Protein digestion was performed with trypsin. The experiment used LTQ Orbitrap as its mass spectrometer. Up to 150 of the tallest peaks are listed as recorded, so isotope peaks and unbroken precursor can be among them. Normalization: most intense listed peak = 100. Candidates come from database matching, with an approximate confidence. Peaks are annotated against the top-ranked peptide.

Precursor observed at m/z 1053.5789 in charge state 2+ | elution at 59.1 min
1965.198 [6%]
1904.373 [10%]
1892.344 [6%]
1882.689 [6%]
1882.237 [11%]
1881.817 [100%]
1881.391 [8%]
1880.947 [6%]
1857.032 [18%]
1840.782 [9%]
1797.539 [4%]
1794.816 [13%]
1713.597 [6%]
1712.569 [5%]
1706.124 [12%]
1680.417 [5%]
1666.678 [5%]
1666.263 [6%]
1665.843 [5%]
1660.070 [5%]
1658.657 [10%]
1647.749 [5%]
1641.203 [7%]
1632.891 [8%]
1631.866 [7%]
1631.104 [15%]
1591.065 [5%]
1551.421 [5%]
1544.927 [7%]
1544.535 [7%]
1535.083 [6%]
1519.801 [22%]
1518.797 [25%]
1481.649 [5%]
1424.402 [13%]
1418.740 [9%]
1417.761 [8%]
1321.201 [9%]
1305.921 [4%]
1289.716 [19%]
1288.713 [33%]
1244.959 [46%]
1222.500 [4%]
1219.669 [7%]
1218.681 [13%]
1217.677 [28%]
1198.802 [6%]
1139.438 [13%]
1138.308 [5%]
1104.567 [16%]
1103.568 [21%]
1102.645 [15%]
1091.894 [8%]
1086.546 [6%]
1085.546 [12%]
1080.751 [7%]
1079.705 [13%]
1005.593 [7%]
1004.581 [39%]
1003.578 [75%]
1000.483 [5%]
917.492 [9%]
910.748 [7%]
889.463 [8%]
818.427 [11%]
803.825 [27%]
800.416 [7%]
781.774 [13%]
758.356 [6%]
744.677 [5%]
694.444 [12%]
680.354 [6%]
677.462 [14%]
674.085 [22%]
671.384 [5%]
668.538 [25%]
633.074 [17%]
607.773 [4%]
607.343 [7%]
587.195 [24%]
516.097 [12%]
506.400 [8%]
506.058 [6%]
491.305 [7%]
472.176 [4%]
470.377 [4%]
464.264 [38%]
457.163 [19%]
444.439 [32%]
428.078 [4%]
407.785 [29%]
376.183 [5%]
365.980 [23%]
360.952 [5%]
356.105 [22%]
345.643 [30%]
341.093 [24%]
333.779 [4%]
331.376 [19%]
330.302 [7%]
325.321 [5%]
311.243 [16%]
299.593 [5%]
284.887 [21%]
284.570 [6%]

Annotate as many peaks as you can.
376.183 is b_3+, 671.384 is b_6-H2O+, 680.354 is y_6+, 800.416 is b_7-H2O+, 818.427 is b_7+, 889.463 is b_8+, 1003.578 is y_9+, 1004.581 is y_9+ iso1, 1005.593 is y_9+ iso2, 1085.546 is b_10-H2O+, 1086.546 is b_10-H2O+ iso1, 1102.645 is y_10+, 1103.568 is b_10+, 1104.567 is b_10+ iso1, 1217.677 is y_11+, 1218.681 is y_11+ iso1, 1288.713 is y_12+, 1289.716 is y_12+ iso1, 1417.761 is y_13+, 1518.797 is y_14+, 1519.801 is y_14+ iso1, 1631.866 is y_15+

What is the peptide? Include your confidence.
FDLVITEADVPLLYALADK
Confidence: probable
Runners-up: none in contention

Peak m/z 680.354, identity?
Peak at m/z 680.354, assigned y_6+: the last 6 residues (YALADK), charge 1+.